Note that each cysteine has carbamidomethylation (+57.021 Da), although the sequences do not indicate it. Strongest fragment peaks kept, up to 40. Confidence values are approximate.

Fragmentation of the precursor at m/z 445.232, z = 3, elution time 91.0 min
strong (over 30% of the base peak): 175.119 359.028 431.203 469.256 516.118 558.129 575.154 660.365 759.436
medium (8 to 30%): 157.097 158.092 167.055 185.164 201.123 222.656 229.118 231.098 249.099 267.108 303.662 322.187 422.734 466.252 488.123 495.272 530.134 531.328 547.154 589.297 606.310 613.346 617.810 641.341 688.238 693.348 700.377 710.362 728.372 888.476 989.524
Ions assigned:
158.092,y1-NH3+
175.119,y1+
303.662,y4++
322.187,y2+
431.203,b3+
469.256,y3+
606.310,y4+
613.346,a5+
641.341,b5+
693.348,y5+
700.377,a6+
710.362,b6-H2O+
728.372,b6+
Candidate peptides:
1) (-17.03)-QYRPLSHFFR | 99%
Modified residues: cyclisation to pyroglutamate on the N-terminus | Chemical formula: C64H88N18O14 | Backbone bonds with an ion: 6 of 9 | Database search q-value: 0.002 | From protein: Glutamate synthase [NADPH] large chain (gltB, Q5LLZ6) | Location: 523-532 | Stretches of unproven order: Q1-R3, P4-L5
Probably co-isolated: VGGMTEVEVKER/3 at m/z 445.23, with b2+ 157.097, y4+ 531.328, y5+ 660.365, y6+ 759.436, y7+ 888.476, y8+ 989.524

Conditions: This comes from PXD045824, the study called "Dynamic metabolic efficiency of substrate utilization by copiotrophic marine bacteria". Organisms in this study: Alteromonas macleodii and Ruegeria pomeroyi DSS-3. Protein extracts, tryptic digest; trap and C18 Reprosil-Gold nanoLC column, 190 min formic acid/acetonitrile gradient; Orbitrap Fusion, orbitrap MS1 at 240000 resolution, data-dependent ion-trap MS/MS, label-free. Recorded for this sample: strain: DSS-3; material: cells; medium: glucose + acetate. Digestion was done with trypsin. MS/MS acquired on Orbitrap Fusion.